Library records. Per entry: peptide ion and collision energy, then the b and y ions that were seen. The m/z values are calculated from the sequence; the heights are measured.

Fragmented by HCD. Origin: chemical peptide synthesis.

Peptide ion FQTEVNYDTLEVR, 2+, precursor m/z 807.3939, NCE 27
    276.1343 : 100 <b2>
    1338.6536 : 90 <y11>
    1009.4949 : 71 <y8>
    1108.5634 : 41 <y9>
    732.3887 : 27 <y6>
    1237.6060 : 27 <y10>
    895.4520 : 26 <y7>
    617.3617 : 20 <y5>
    377.1819 : 19 <b3>
    274.1874 : 18 <y2>
    506.2245 : 15 <b4>
    403.2299 : 12 <y3>
    175.1190 : 10 <y1>
    516.3140 : 7 <y4>
    605.2930 : 6 <b5>
    669.8304 : 2 <y11^2>
    733.8597 : 2 <y12^2>
    719.3359 : 2 <b6>
    554.7853 : 2 <y9^2>
    882.3992 : 2 <b7>
    997.4261 : 1 <b8>
    1098.4739 : 1 <b9>
    619.3066 : 1 <y10^2>
    1466.7122 : 1 <y12>
    1211.5579 : 1 <b10>
    505.2511 : 1 <y8^2>

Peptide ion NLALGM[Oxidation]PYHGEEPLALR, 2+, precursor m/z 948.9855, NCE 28
    1281.6586 : 100 <y11>
    884.4836 : 70 <y8>
    835.4219 : 64 <y15^2>
    299.1714 : 48 <b3>
    228.1343 : 46 <b2>
    799.9034 : 45 <y14^2>
    569.3770 : 37 <y5>
    743.3614 : 33 <y13^2>
    641.3329 : 32 <y11^2>
    175.1190 : 28 <y1>
    1021.5425 : 26 <y9>
    616.3123 : 25 <b6>
    714.8506 : 23 <y12^2>
    1013.4873 : 10 <b9>
    1485.7155 : 9 <y13>
    698.4196 : 9 <y6>
    469.2769 : 8 <b5>
    412.2554 : 8 <b4>

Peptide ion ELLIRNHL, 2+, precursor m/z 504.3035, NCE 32
    765.4730 : 100 <y6>
    652.3889 : 69 <y5>
    539.3049 : 37 <y4>
    243.1339 : 37 <b2>
    438.7561 : 27 <b7^2>
    739.4461 : 25 <b6>
    383.2401 : 21 <y6^2>
    439.7822 : 17 <y7^2>
    876.5050 : 14 <b7>
    269.1608 : 11 <y2>
    878.5571 : 8 <y7>
    326.6981 : 8 <y5^2>
    132.1019 : 7 <y1>
    625.4032 : 7 <b5>
    356.2180 : 5 <b3>
    270.1561 : 2 <y4^2>

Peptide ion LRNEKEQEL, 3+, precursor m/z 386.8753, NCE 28
    513.2780 : 100 <b4>
    132.1019 : 80 <y1>
    449.7407 : 57 <b7^2>
    514.2620 : 56 <b8^2>
    385.7114 : 34 <b6^2>
    641.3729 : 30 <b5>
    384.2354 : 19 <b3>
    770.4155 : 18 <b6>
    270.1924 : 17 <b2>
    321.1901 : 6 <b5^2>
    523.2673 : 3 <y8^2>
    257.1426 : 3 <b4^2>
    898.4741 : 3 <b7>
    646.3406 : 1 <y5>
    135.5999 : 1 <b2^2>
    261.1445 : 1 <y2>

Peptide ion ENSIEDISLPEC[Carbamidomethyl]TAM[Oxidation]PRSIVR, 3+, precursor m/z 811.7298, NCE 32
    716.8554 : 100 <y12^2>
    816.9135 : 97 <y14^2>
    995.4902 : 77 <y17^2>
    873.4555 : 45 <y15^2>
    930.9689 : 44 <y16^2>
    773.3975 : 33 <y13^2>
    175.1190 : 30 <y1>
    331.1248 : 23 <b3>
    244.0928 : 22 <b2>
    1095.5483 : 18 <y19^2>
    1052.0322 : 11 <y18^2>
    603.8077 : 9 <y10^2>
    444.2089 : 8 <b4>

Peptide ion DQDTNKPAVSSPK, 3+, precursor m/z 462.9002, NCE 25
    572.3038 : 100 <y11^2>
    685.3879 : 21 <y7>
    514.7904 : 20 <y10^2>
    244.0928 : 20 <b2>
    343.1976 : 14 <y7^2>
    418.2296 : 10 <y4>
    517.2980 : 8 <y5>
    464.2665 : 7 <y9^2>
    588.3351 : 7 <y6>
    244.1656 : 4 <y2>
    359.1198 : 4 <b3>
    407.2451 : 3 <y8^2>
    331.1976 : 2 <y3>
    813.4828 : 1 <y8>
    259.1526 : 1 <y5^2>
    574.2103 : 1 <b5>
    460.1674 : 1 <b4>
    870.3952 : 1 <b8>
    636.3331 : 1 <y12^2>
    702.3053 : 1 <b6>
    435.7012 : 1 <b8^2>
    927.5258 : 1 <y9>
    147.1128 : 1 <y1>
    351.6563 : 1 <b6^2>
    209.6185 : 1 <y4^2>
    485.2354 : 1 <b9^2>

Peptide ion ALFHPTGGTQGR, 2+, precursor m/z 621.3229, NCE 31
    773.3900 : 100 <y8>
    455.7281 : 16 <y9^2>
    469.2558 : 15 <b4>
    910.4490 : 8 <y9>
    676.3373 : 7 <y7>
    529.2623 : 5 <y10^2>
    387.1987 : 5 <y8^2>
    185.1284 : 4 <b2>
    575.2896 : 4 <y6>
    1057.5173 : 2 <y10>
    175.1190 : 2 <y1>
    332.1969 : 1 <b3>
    518.2681 : 1 <y5>
    585.8044 : 1 <y11^2>
    360.1990 : 1 <y3>
    232.1404 : 1 <y2>
    667.3562 : 1 <b6>
    461.2467 : 1 <y4>
    566.3085 : 1 <b5>
    1010.5054 : 1 <b10>
    1067.5269 : 1 <b11>
    724.3777 : 1 <b7>

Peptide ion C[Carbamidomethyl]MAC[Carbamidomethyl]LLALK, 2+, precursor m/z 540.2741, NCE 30
    788.4698 : 100 <y7>
    147.1128 : 42 <y1>
    717.4327 : 28 <y6>
    292.0784 : 18 <b2>
    363.1155 : 17 <b3>
    331.2340 : 17 <y3>
    919.5104 : 16 <y8>
    557.4021 : 13 <y5>
    260.1969 : 12 <y2>
    444.3181 : 12 <y4>

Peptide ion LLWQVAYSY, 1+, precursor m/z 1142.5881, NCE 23
    874.4822 : 100 <b7>
    711.4188 : 94 <b6>
    640.3817 : 77 <b5>
    961.5142 : 46 <b8>
    541.3133 : 36 <b4>
    916.4199 : 16 <y7>
    730.3406 : 14 <y6>
    602.2820 : 9 <y5>
    413.2547 : 8 <b3>
    432.1765 : 2 <y3>
    503.2137 : 1 <y4>
    227.1754 : 1 <b2>
    269.1132 : 1 <y2>
    1029.5040 : 1 <y8>

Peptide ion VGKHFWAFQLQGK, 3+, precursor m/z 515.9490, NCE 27
    720.4039 : 100 <y6>
    723.8857 : 98 <y12^2>
    445.2769 : 77 <y4>
    791.4410 : 74 <y7>
    573.3355 : 74 <y5>
    413.7216 : 70 <b7^2>
    378.2030 : 56 <b6^2>
    487.2558 : 48 <b8^2>
    204.1343 : 35 <y2>
    551.2851 : 30 <b9^2>
    360.7056 : 29 <y6^2>
    826.4359 : 25 <b7>
    631.3275 : 25 <y10^2>
    332.1928 : 24 <y3>
    569.3195 : 24 <b5>
    977.5203 : 14 <y8>
    755.3987 : 13 <b6>
    607.8271 : 13 <b10^2>
    157.0972 : 11 <b2>
    147.1128 : 10 <y1>
    489.2638 : 9 <y8^2>
    422.2510 : 9 <b4>
    973.5043 : 7 <b8>
    671.8564 : 6 <b11^2>
    1124.5887 : 6 <y9>
    287.1714 : 5 <y5^2>
    700.3671 : 4 <b12^2>
    562.7980 : 4 <y9^2>
    396.2242 : 3 <y7^2>
    1101.5629 : 3 <b9>
    285.1921 : 3 <b3>
    223.1421 : 3 <y4^2>
    285.1634 : 3 <b5^2>
    1214.6470 : 2 <b10>
    1261.6477 : 1 <y10>

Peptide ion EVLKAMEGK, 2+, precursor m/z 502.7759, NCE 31
    535.2545 : 100 <y5>
    776.4335 : 96 <y7>
    204.1343 : 84 <y2>
    663.3494 : 78 <y6>
    229.1183 : 48 <b2>
    388.7204 : 33 <y7^2>
    464.2173 : 27 <y4>
    147.1128 : 21 <y1>
    333.1768 : 20 <y3>
    438.2546 : 14 <y8^2>
    332.1783 : 14 <y6^2>
    801.4175 : 8 <b7>
    541.3344 : 6 <b5>
    858.4390 : 6 <b8>
    672.3749 : 6 <b6>
    342.2024 : 5 <b3>
    875.5019 : 4 <y8>
    268.1309 : 1 <y5^2>

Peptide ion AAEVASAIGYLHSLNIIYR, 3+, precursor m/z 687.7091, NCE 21
    845.9674 : 100 <y15^2>
    810.4489 : 67 <y14^2>
    895.5016 : 50 <y16^2>
    674.8723 : 38 <y11^2>
    272.1241 : 32 <b3>
    960.0229 : 29 <y17^2>
    731.4142 : 27 <y12^2>
    371.1925 : 23 <b4>
    766.9328 : 21 <y13^2>
    143.0815 : 21 <b2>
    442.2296 : 17 <b5>
    646.3615 : 10 <y10^2>
    933.4677 : 7 <b10>
    678.3933 : 5 <y5>
    529.2617 : 4 <b6>
    713.3828 : 4 <b8>
    600.2988 : 4 <b7>
    878.5094 : 4 <y7>
    995.5414 : 3 <y18^2>
    508.2878 : 2 <y8^2>
    564.8298 : 2 <y9^2>
    1015.5684 : 2 <y8>
    770.4043 : 2 <b9>

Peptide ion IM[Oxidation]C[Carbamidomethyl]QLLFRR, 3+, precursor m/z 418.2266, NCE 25
    570.2943 : 100 <y8^2>
    496.7766 : 98 <y7^2>
    416.7612 : 5 <y6^2>
    261.1267 : 5 <b2>
    175.1190 : 3 <y1>
    352.7319 : 2 <y5^2>
    296.1899 : 1 <y4^2>
    549.2159 : 1 <b4>
    478.2885 : 1 <y3>
    239.6479 : 1 <y3^2>
    662.3000 : 1 <b5>
    421.1574 : 1 <b3>
    591.3726 : 1 <y4>
    704.4566 : 1 <y5>
    331.2201 : 1 <y2>
    539.7805 : 1 <b8^2>

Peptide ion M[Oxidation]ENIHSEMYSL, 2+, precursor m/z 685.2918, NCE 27
    988.3863 : 100 <b8>
    219.1339 : 82 <y2>
    1151.4496 : 51 <b9>
    857.3458 : 36 <b7>
    132.1019 : 25 <y1>
    494.6968 : 22 <b8^2>
    429.1765 : 21 <b7^2>
    619.7444 : 15 <b10^2>
    382.1973 : 11 <y3>
    1238.4817 : 9 <b10>
    641.2712 : 9 <b5>
    277.0853 : 7 <b2>
    728.3032 : 7 <b6>
    576.2285 : 5 <b9^2>
    1093.4983 : 4 <y9>